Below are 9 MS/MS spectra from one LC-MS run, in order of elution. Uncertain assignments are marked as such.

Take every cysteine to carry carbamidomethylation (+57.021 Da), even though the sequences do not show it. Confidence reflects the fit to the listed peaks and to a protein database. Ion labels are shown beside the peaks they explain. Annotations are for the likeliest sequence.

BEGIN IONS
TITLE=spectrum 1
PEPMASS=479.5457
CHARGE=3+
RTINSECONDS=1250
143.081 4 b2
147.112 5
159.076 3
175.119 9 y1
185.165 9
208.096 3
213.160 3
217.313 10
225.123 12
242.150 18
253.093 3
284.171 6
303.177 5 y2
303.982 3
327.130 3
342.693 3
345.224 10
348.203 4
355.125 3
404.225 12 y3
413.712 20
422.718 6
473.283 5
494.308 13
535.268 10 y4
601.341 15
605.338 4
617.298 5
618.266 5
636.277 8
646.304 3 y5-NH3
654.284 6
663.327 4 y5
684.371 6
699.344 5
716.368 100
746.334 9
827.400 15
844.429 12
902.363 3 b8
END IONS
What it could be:
1. AADHYSEQMTQR (prob. 90%)
Measured neutral mass: 1435.615 Da

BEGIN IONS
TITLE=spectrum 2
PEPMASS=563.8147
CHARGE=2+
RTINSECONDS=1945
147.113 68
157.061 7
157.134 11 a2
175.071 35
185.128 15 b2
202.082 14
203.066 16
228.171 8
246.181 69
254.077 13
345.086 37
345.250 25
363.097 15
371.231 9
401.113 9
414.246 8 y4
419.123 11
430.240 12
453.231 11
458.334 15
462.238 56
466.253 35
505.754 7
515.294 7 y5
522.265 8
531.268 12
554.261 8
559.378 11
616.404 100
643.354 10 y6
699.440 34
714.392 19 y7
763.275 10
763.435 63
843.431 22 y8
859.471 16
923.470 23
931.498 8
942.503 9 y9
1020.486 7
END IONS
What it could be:
1. ALVEAQTPAAR (prob. 90%)
Measured neutral mass: 1125.615 Da

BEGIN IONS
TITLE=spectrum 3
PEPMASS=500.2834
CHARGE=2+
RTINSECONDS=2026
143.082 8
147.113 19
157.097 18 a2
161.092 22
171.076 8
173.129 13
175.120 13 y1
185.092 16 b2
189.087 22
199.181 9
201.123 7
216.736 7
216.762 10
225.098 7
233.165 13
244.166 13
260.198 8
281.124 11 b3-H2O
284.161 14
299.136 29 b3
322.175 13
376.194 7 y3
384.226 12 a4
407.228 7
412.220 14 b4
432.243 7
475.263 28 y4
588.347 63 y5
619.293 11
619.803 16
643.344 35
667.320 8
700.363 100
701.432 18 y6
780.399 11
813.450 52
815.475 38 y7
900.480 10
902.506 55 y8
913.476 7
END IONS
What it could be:
1. PSNILVNSR (prob. 90%)
Measured neutral mass: 998.552 Da

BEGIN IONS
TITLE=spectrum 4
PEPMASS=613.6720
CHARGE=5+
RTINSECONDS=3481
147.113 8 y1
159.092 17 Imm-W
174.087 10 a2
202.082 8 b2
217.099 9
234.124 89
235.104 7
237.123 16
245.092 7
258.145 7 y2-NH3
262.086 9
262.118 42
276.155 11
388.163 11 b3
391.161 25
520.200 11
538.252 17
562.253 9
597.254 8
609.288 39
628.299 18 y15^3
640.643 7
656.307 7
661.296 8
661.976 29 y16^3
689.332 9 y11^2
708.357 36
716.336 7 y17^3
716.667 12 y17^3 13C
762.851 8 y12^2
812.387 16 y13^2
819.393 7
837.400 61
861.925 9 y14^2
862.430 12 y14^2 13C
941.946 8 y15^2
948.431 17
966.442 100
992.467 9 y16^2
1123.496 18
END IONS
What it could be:
1. NSWQEGDTYTCVVM[Oxidation]HEALHNHYTQK (prob. 90%)
Measured neutral mass: 3063.324 Da
Probably co-isolated: NFEEVAFDEK [z=2] - 262.118 = b2; 276.155 = y2; 391.161 = b3; 538.252 = y4; 609.288 = y5; 708.357 = y6; 837.400 = y7; 966.442 = y8

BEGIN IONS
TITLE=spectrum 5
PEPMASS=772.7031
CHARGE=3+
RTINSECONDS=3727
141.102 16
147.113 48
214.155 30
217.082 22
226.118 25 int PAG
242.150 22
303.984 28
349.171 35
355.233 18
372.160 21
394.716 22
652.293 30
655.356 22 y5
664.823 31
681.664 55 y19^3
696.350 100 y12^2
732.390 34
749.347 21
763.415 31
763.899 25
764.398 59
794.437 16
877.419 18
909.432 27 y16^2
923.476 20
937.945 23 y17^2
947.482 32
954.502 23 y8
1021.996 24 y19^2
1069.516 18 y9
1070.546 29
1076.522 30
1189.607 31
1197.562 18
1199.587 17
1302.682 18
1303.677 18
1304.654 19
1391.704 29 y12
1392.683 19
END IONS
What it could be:
1. WSPAGPAEEPPQDGELLEHTR (prob. 90%)
Measured neutral mass: 2315.087 Da
Probably co-isolated: QLLLESQSQLDAAK [z=2] - 147.113 = y1; 242.150 = b2; 355.233 = b3; 732.390 = y7; 947.482 = y9; 1076.522 = y10; 1189.607 = y11

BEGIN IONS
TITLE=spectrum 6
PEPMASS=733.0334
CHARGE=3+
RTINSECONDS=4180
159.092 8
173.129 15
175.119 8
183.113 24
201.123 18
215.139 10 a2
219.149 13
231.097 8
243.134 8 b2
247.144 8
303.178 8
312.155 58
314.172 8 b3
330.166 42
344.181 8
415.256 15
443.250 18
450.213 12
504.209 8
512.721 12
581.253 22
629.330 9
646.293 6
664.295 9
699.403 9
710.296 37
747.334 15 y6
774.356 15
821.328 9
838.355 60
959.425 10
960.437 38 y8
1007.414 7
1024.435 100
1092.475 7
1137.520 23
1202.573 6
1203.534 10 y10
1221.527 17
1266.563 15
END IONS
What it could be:
1. LEALSQVGPVNENVMEENPK (prob. 90%)
Measured neutral mass: 2196.078 Da

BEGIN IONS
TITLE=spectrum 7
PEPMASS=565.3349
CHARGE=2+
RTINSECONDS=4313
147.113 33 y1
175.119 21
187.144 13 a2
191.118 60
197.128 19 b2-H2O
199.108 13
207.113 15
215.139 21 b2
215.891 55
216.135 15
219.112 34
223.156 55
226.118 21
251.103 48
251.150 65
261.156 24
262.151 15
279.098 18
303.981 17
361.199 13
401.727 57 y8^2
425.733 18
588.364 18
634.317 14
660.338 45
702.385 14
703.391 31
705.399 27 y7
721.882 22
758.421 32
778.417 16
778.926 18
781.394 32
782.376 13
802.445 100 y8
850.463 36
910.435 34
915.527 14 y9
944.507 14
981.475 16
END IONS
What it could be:
1. LTIPPALGYGK (prob. 90%)
Measured neutral mass: 1128.655 Da

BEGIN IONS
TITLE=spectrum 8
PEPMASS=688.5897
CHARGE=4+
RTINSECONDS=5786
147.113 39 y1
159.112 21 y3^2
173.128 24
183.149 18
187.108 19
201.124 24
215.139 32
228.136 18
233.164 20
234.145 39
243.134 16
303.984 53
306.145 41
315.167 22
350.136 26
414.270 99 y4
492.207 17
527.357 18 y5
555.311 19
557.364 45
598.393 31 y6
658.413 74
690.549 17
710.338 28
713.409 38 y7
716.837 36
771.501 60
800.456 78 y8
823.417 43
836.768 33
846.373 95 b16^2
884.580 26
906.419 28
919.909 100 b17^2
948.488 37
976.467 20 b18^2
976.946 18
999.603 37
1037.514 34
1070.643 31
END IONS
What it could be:
1. GSDPSVHQRPPSEMADFLSDAIPGLK (prob. 90%)
Measured neutral mass: 2750.330 Da

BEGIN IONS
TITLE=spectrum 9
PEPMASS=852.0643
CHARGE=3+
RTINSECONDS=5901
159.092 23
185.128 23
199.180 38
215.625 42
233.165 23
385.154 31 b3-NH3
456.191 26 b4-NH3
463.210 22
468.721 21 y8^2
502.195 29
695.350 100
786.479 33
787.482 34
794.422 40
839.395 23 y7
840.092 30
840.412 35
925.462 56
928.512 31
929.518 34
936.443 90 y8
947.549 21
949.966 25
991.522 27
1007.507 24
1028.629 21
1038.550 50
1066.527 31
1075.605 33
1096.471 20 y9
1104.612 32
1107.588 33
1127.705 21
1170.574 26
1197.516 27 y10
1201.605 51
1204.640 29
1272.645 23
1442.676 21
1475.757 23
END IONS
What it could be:
1. QCLAAALEQLMQTCPPDVDHEK (prob. 60%)
Measured neutral mass: 2553.171 Da

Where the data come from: In terms of species, the sample is from Bos taurus. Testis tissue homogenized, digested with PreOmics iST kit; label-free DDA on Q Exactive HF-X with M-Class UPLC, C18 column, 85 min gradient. Sample details: material: testes parenchyma. Protein digestion was performed with trypsin. Fragmentation method: HCD.